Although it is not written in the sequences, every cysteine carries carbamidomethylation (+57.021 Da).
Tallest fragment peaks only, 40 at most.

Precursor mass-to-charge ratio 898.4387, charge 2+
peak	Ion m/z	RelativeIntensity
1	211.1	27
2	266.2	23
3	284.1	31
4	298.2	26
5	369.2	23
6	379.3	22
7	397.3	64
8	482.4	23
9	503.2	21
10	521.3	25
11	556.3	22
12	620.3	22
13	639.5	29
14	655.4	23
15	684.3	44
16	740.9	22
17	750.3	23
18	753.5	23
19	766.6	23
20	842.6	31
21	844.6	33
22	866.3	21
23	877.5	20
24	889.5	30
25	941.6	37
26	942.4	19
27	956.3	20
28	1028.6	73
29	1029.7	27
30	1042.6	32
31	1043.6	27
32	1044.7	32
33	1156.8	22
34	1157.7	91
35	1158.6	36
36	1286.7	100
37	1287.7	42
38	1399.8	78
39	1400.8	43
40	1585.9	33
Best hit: LPSVLEESQEYSTSAR - 0.99
Monoisotopic mass: 1794.8636 Da | Error: -0.4 ppm | Bonds covered: 9 of 15 | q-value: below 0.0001 | From protein: PH domain-containing protein (TGME49_208340, S8GKP6) | Protein positions: 429-444 | Organism: Toxoplasma gondii | Precursor neutral mass: 1794.863 Da
Assignments:
m/z 1286.7: y11
m/z 1157.7: y10
m/z 1399.8: y12
m/z 1028.6: y9
m/z 397.3: b4
m/z 684.3: y6
m/z 1400.8: y12 13C
m/z 1287.7: y11 13C
m/z 941.6: y8
m/z 1158.6: y10 13C
m/z 1585.9: y14
m/z 889.5: parent-H2O++
m/z 639.5: b6
m/z 1029.7: y9 13C
m/z 211.1: b2
m/z 298.2: b3
m/z 521.3: y5
m/z 482.4: a5
m/z 750.3: y13++
m/z 379.3: b4-H2O
m/z 740.9: y13-H2O++
m/z 942.4: y8 13C

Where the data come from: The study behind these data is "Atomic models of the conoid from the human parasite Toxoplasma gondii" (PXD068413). Species sampled: Toxoplasma gondii. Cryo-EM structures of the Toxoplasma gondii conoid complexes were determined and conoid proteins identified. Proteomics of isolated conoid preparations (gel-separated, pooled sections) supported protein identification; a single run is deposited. The peptides come from proteins digested with trypsin. Which instrument? Orbitrap Eclipse. Low-resolution MS/MS; allow 0.5 m/z on fragment masses.